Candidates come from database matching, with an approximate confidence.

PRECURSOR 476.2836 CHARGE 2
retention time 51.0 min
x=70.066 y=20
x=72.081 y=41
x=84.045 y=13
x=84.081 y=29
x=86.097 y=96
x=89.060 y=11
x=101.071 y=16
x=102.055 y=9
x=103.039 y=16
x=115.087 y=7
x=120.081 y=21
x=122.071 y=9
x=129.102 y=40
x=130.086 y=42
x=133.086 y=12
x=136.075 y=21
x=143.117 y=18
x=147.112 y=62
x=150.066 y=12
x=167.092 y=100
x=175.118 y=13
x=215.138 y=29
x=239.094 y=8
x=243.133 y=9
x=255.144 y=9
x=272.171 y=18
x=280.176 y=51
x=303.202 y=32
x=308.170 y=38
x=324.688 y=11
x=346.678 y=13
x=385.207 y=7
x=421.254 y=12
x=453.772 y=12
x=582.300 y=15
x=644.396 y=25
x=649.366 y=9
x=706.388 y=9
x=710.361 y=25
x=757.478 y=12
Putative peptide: (+57.02)-HIIIDGVK
Posterior probability: 55%
Lower-ranked matches: H(+57.02)IIIDGVK (30%)
Protein: Glyceraldehyde-3-phosphate dehydrogenase 1 (TDH1, P00360)
Protein positions: 64-71
Taxon: Saccharomyces cerevisiae
Measured neutral mass: 950.553 Da
Fragment matches, assuming the first:
72.081: imm(V)
84.081: imm(K-NH3)
86.097: imm(L/I)
129.102: y_1-H2O
130.086: y_1-NH3
147.112: y_1
167.092: a_1
280.176: a_2
303.202: y_3
308.170: b_2
385.207: int. IDGV
421.254: b_3
644.396: y_6
649.366: b_5
706.388: b_6
757.478: y_7

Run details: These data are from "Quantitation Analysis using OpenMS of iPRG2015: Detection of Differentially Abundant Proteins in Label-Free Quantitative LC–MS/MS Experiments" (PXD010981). Biological source: Saccharomyces cerevisiae. Benchmark study testing how statistical analysis affects the detection of differentially abundant proteins in label-free LC-MS/MS. Four samples with a constant yeast tryptic digest background were spiked with six proteins at different known amounts, and each sample was analysed in three acquisitions. This project holds the OpenMS analysis exported to mzTab. Conditions of this sample: strain: S288c (ATCC 204508); material: tryptic digest of whole cells with spiked-in protein digests; spike-in mixture: sample 1. Protease used: trypsin. Instrument: Q Exactive; fragmentation: HCD.